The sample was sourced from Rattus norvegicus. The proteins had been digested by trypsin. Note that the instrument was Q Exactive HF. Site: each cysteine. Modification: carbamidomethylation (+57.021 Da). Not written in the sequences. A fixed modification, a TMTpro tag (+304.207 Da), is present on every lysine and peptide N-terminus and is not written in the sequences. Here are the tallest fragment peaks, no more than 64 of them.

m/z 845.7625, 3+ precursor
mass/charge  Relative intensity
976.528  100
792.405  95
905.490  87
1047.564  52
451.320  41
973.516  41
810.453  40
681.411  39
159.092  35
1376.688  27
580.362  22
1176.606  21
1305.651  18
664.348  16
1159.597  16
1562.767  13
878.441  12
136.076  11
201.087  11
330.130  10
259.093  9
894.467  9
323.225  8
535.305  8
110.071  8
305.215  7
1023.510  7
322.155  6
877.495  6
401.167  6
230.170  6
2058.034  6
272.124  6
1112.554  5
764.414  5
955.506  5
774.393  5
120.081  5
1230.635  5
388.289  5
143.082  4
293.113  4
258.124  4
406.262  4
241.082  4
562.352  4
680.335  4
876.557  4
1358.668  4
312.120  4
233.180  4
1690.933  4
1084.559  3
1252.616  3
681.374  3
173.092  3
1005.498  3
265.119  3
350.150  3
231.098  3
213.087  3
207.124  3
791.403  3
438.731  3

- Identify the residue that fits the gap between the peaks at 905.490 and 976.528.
  The residue mass of alanine (A) is 71.037, which matches the gap of 71.038.

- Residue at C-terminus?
  The residue is lysine (K).

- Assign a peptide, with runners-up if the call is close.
  TEEQIAAEEAWYETEK - confident

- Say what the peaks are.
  {"b(6)": 976.528, "b(4)": 792.405, "b(5)": 905.490, "b(7)": 1047.564, "y(1)": 451.320, "y(5)": 973.516, "y(4)": 810.453, "y(3)": 681.411, "immonium W": 159.092, "b(10)": 1376.688, "y(2)": 580.362, "b(8)": 1176.606, "b(9)": 1305.651, "b(3)": 664.348, "y(6)": 1159.597, "b(11)": 1562.767, "immonium Y": 136.076, "int AE": 201.087, "int AEE": 330.130, "int EE": 259.093, "b(2)": 535.305, "intact tag": 305.215, "int WY-28": 322.155, "a(5)": 877.495, "int AAEE": 401.167, "int AAE": 272.124, "a(4)": 764.414, "y(5)-18": 955.506, "b(4)-18": 774.393, "y(7)": 1230.635, "int AA": 143.082, "int YE": 293.113, "int AW": 258.124, "b(1)": 406.262, "int EE-18": 241.082, "y(2)-18": 562.352, "y(8)^2": 680.335, "b(10)-18": 1358.668, "int AEE-18": 312.120, "int AE-28": 173.092, "int YE-28": 265.119, "int WY": 350.150, "int ET": 231.098, "int ET-18": 213.087}

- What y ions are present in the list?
  y1, y2, y3, y4, y5, y6, y7 and y8.

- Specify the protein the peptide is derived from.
  Unconventional myosin-XVIIIa (Myo18a, D3ZFD0), residues 336 to 351.

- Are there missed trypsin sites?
  No missed cleavages.